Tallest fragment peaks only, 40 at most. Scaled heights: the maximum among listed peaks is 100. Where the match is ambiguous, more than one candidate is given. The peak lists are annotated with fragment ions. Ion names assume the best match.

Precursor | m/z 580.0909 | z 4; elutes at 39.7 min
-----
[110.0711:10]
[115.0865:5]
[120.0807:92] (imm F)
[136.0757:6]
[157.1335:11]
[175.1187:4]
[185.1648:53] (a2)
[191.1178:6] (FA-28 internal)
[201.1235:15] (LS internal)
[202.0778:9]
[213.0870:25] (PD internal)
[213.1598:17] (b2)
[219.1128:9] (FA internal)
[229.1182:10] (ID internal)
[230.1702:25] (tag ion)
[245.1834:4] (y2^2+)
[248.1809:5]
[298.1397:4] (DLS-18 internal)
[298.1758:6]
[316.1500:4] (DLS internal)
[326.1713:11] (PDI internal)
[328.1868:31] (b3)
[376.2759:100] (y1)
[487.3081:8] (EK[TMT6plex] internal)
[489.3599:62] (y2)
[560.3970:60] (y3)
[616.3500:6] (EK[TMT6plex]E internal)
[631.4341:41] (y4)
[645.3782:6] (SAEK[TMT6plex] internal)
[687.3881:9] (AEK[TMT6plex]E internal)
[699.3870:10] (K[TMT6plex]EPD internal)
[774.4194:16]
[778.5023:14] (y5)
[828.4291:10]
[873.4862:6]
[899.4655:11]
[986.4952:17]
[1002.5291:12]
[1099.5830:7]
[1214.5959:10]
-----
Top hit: VIDLSAEK[TMT6plex]EPDIFAAIK[TMT6plex]
Probability correct: 90%
Chemical formula: C101[13C]8H179N21[15N]2O31; Calculated monoisotopic mass: 2316.3346 Da; Precursor error: -0.1 ppm; Explained intensity: 81%; Backbone bonds with an ion: 7 of 16; Protein match: Phosphoenolpyruvate carboxykinase (ATP) (pckA, A0A411DR61); Position in protein: 284-300; Neutral mass: 2316.334 Da; Residues the ladder does not order: V1-I2, L4-I12

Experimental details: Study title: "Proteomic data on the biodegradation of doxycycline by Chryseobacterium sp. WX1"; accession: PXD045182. This one is from Chryseobacterium sp. P567. Sample details: strain: WX1; material: cells; time: 24 h; medium: doxycycline degradation medium. Enzyme used for proteolysis: trypsin. MS instrument: Orbitrap Exploris 480 | fragmentation: HCD.